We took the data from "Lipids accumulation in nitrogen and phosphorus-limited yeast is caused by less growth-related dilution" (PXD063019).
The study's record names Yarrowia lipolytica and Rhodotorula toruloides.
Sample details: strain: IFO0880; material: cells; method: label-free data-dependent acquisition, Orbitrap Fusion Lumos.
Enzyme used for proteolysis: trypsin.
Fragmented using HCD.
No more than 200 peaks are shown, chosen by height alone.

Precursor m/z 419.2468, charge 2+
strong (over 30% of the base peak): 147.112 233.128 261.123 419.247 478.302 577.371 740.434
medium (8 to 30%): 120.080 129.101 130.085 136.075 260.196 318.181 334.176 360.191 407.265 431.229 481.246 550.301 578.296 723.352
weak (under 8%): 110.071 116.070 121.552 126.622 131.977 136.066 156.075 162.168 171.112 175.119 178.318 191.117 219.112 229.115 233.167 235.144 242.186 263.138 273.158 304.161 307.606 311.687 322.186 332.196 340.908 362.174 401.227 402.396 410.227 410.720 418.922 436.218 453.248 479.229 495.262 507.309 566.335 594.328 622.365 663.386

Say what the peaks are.
y1: 147.112
y2: 260.196
y3: 407.265
y4: 478.302
y5: 577.371
y6: 740.434
b2: 261.123
b3: 360.191
b4: 431.229
b5: 578.296
y1-H2O: 129.101
y1-NH3: 130.085
y2-H2O: 242.186
a2: 233.128
a3: 332.196
a5: 550.301
prec^2: 419.247
int VA: 171.112
int AF-CO: 191.117
int AF: 219.112
int YV-CO: 235.144
int YV: 263.138
int VAF: 318.181
int YVA: 334.176
int YVAF: 481.246
immonium F: 120.080
immonium Y: 136.075

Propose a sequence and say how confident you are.
PYVAFLK, very strong

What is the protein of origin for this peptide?
phosphoglucomutase (alpha-D-glucose-1,6-bisphosphate-dependent) (FGENESH: predicted gene_11.240, A0A0K3CLR6, Rhodotorula toruloides), residues 1408 to 1414; the same sequence is also encoded elsewhere (other genes: 3).

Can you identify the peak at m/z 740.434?
Peak at m/z 740.434, assigned y6: the last 6 residues (YVAFLK), charge 1+.